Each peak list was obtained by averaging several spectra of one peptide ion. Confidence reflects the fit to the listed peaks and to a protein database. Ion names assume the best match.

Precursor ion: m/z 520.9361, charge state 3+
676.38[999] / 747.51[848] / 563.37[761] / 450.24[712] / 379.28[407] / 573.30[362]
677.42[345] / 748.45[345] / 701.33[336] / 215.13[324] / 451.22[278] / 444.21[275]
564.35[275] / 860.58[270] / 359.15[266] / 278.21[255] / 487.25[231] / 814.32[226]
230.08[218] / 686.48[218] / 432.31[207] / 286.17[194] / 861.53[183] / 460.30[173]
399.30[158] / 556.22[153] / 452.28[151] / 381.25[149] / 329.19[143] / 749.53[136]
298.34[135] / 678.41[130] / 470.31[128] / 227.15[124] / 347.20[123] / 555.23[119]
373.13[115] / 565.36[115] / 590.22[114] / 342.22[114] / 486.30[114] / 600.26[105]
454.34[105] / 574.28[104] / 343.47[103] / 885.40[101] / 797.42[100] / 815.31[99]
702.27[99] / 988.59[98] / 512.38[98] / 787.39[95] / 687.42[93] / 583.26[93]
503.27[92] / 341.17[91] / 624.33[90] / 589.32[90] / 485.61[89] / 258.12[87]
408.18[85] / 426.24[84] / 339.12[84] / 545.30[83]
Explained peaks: 215.13 [b2]; 278.21 [y2]; 329.19 [b3]; 379.28 [y3]; 426.24 [b4-H2O]; 432.31 [y4-H2O]; 444.21 [b4]; 450.24 [y4]; 451.22 [y4 M+1]; 545.30 [a5 or y5-H2O]; 555.23 [b5-H2O]; 556.22 [b5-NH3 or b10++]; 563.37 [y5]; 564.35 [y5 M+1]; 573.30 [b5]; 574.28 [b5 M+1]; 676.38 [y6]; 677.42 [y6 M+1]; 701.33 [b6]; 702.27 [b6 M+1]; 747.51 [y7]; 748.45 [y7 M+1]; 814.32 [b7]; 815.31 [b7 M+1]; 860.58 [y8]; 861.53 [y8 M+1]; 885.40 [b8]; 988.59 [y9]
ID: DVNDEQLALIATMK [99%]
PTMs: none | Cleavages seen: 11 of 13 | Source protein: Xaa-Pro dipeptidase (pepQ, P21165) | Taxon: Escherichia coli

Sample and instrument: Organism of origin: Escherichia coli. The experiment used HCD for fragmentation. The fragment scans are low resolution (about ±0.5 m/z).